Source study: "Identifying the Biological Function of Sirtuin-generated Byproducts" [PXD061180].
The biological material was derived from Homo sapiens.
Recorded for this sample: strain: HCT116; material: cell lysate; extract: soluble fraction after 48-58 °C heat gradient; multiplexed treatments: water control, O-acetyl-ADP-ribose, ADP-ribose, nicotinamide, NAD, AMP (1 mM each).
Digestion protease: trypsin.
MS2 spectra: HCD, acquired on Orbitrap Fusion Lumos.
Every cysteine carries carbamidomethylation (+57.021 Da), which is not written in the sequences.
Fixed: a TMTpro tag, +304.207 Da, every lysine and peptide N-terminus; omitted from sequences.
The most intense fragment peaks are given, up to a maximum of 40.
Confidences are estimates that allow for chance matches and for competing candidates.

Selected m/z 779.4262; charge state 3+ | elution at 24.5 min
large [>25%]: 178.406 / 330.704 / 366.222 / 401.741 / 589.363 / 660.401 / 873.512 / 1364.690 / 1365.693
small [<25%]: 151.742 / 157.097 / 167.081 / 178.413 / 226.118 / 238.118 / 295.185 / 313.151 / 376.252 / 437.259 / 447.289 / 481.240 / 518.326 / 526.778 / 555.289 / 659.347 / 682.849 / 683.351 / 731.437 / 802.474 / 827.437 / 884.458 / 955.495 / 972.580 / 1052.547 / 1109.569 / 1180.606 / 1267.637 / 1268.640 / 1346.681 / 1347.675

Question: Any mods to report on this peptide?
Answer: No.

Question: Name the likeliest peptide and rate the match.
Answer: AAAAAAAAVPSAGPAGPAPTSAAGR - near certain

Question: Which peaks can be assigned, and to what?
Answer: 1365.69 (y16 isotope); 1364.69 (y16); 873.51 (b8); 660.40 (b5); 589.36 (b4); 1109.57 (y13); 1052.55 (y12); 827.44 (y9); 802.47 (b7); 731.44 (b6); 884.46 (y10); 972.58 (b9); 659.35 (y7); 683.35 (y16++ isotope); 682.85 (y16++); 518.33 (b3); 526.78 (y12++); 1347.68 (y16-NH3); 1180.61 (y14); 313.15 (int(PSAG)); 1268.64 (y15 isotope); 955.50 (y11); 1267.64 (y15); 1346.68 (y16-H2O); 226.12 (int(AGP)); 376.25 (b1); 447.29 (b2); 481.24 (int(PSAGPA)); 555.29 (y13++)